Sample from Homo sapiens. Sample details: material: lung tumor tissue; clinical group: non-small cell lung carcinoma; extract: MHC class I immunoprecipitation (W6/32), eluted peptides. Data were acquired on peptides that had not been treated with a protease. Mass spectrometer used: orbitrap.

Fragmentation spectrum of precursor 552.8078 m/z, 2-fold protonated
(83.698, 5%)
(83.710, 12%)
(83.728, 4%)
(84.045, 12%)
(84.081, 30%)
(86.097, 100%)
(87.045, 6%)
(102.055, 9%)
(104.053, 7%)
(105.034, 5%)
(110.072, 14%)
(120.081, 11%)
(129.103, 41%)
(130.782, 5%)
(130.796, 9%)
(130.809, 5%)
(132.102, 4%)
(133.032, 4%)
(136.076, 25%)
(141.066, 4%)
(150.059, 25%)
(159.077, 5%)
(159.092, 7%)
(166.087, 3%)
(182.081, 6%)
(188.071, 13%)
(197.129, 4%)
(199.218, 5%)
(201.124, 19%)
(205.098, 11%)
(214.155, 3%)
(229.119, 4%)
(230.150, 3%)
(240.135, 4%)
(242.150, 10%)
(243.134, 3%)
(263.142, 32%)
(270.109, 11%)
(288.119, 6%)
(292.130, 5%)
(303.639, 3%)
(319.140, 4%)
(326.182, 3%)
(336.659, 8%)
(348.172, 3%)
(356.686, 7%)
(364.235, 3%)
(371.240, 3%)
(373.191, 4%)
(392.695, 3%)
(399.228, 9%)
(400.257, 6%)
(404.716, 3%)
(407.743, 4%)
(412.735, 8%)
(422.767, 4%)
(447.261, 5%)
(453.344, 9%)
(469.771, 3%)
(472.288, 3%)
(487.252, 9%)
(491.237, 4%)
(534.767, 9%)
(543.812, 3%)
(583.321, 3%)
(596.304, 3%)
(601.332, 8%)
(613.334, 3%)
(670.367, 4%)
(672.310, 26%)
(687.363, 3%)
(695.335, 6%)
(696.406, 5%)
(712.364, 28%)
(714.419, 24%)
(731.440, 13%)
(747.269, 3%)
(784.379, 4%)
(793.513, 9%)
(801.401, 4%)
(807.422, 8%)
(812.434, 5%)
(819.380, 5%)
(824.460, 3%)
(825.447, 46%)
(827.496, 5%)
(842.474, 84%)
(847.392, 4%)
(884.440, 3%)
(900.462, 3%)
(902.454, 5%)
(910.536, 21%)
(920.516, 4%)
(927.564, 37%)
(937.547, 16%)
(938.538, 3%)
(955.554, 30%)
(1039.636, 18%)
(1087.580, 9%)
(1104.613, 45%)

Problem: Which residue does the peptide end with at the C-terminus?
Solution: It is methionine (M).

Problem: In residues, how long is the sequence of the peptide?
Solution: It has 9 residues.

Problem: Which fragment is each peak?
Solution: 84.045 -> Q-NH3 immonium, 84.081 -> K-NH3 immonium, 86.097 -> L/I immonium, 104.053 -> M immonium, 150.059 -> y1, 230.150 -> b2, 263.142 -> y2, 373.191 -> y3-H2O, 412.735 -> b7-H2O++, 469.771 -> b8-NH3++, 583.321 -> b5-H2O, 601.332 -> b5, 696.406 -> b6-H2O, 714.419 -> b6, 824.460 -> b7-H2O, 825.447 -> b7-NH3, 842.474 -> b7, 927.564 -> a8, 937.547 -> b8-H2O, 938.538 -> b8-NH3, 955.554 -> b8, 1104.613 -> prec

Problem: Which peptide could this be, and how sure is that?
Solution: KTKQDIQIM, 99%

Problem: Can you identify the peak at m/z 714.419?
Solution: That peak, m/z 714.419, is b6: the first 6 residues (KTKQDI), charge 1+.